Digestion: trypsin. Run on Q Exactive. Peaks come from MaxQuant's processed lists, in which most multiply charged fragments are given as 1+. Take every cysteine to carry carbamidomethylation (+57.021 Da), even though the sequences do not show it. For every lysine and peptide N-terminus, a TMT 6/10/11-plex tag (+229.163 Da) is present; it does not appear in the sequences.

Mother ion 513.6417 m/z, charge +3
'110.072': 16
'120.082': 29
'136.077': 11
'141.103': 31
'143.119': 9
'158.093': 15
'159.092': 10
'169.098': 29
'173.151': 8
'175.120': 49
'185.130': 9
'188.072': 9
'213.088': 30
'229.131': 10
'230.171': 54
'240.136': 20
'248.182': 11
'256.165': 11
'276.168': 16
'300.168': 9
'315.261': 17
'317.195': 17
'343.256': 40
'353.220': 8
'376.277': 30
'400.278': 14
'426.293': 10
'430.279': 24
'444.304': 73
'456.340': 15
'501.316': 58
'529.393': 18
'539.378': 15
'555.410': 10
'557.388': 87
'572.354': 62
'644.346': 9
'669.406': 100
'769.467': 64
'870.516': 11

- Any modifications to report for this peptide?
  Nope.

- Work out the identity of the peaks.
  int. PA-CO 141.103 | y1-NH3 158.093 | int. PA 169.098 | y1 175.120 | int. AL 185.130 | int. PD 213.088 | y2-NH3 229.131 | tag ion 230.171 | int. PAA 240.136 | int. AAL 256.165 | y3-NH3 300.168 | a1 315.261 | y3 317.195 | b1 343.256 | int. PAAL 353.220 | b2-H2O 426.293 | y4 430.279 | b2 444.304 | y5 501.316 | a3 529.393 | b3-H2O 539.378 | b3 557.388 | y6 572.354 | y7 669.406 | b5 769.467 | b6 870.516

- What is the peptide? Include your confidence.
  1) LTLPDTPAALAAR [99%]

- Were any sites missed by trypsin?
  No missed sites.

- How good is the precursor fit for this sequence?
  Compared with the calculated m/z (513.6416), the error amounts to +0.1 ppm.

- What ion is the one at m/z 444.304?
  What appears at m/z 444.304 is b2, namely the first 2 residues (LT), charge 1+.